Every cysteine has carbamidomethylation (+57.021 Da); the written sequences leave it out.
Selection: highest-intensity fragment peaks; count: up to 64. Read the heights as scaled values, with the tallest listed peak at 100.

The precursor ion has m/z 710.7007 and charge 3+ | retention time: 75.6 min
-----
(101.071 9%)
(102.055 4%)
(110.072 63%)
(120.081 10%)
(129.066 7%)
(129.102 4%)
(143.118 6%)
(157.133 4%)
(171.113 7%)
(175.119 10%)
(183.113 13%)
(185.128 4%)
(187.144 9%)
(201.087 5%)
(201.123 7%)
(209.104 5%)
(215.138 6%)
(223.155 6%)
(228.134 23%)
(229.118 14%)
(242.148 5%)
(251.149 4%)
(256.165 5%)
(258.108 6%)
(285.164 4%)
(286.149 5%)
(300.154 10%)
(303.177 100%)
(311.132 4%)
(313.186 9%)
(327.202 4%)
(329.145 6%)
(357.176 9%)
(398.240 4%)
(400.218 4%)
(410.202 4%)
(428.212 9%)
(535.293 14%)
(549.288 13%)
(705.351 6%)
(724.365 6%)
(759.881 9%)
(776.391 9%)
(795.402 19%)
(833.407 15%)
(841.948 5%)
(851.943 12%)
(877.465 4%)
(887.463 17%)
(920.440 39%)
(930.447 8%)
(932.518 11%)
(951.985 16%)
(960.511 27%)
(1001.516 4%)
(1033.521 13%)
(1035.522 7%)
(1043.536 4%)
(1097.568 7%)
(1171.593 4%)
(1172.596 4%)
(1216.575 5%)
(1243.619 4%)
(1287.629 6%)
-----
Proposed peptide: no confident match
Neutral mass: 2129.080 Da

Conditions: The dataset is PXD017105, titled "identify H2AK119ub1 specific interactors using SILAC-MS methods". The sample material stems from Homo sapiens. Protein cleavage by trypsin. Instrument: Q Exactive, HCD.